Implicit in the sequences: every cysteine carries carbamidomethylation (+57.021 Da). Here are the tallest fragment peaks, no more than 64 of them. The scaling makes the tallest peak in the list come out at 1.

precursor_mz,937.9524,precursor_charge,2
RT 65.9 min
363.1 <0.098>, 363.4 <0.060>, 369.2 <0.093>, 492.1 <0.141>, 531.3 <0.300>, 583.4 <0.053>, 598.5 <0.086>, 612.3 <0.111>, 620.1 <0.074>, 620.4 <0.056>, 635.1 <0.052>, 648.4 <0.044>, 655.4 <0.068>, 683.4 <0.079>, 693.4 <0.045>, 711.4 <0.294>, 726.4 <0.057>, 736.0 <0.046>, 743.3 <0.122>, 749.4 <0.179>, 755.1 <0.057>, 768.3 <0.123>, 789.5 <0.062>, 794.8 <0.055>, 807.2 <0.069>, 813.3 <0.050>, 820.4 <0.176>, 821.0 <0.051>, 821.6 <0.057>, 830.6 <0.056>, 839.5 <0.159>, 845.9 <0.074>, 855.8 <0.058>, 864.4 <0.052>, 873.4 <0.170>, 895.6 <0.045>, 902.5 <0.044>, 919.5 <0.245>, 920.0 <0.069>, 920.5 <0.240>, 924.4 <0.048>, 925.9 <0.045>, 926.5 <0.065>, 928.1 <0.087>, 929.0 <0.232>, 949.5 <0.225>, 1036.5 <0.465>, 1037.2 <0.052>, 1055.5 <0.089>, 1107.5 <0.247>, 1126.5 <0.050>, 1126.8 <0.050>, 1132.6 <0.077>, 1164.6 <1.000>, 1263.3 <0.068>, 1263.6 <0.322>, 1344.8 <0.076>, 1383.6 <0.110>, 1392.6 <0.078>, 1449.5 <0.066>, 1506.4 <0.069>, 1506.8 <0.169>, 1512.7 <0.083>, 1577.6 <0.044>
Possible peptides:
1. LALAGGEVGASEAEQETSR 0.99
PTMs: none; Theoretical neutral mass: 1873.9017 Da; Protein: Non-specific serine/threonine protein kinase (AB1Y20_014301, A0AB34IFE2); Position in protein: 1468-1486; Residues the ladder does not order: L1-A2, T17-R19
Peak identities:
1164.6 → y11
1036.5 → y9
1263.6 → y12
711.4 → b8
1107.5 → y10
929.0 → precursor-18(2+)
949.5 → y8
749.4 → y6
820.4 → y7
1506.8 → y15
839.5 → b10
492.1 → y4
768.3 → b9
612.3 → b7
1383.6 → b15
363.1 → y3
369.2 → b4
1055.5 → b12
1512.7 → b16
683.4 → a8
1392.6 → y13
845.9 → y17(2+)
1449.5 → y14
926.5 → b11
789.5 → y16(2+)
620.4 → y5
1126.5 → b13
693.4 → b8-18
1577.6 → y16

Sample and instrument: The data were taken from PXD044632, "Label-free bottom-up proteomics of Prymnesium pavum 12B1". Species of origin: Prymnesium parvum. Sample conditions: strain: 12B1; material: lyophilized cell pellet; extract: tryptic peptides (urea/SDS lysate). Digest: trypsin. The peptide ions were fragmented by CID; the mass spectrometer was Orbitrap Fusion. The fragment scans are low resolution (about ±0.5 m/z).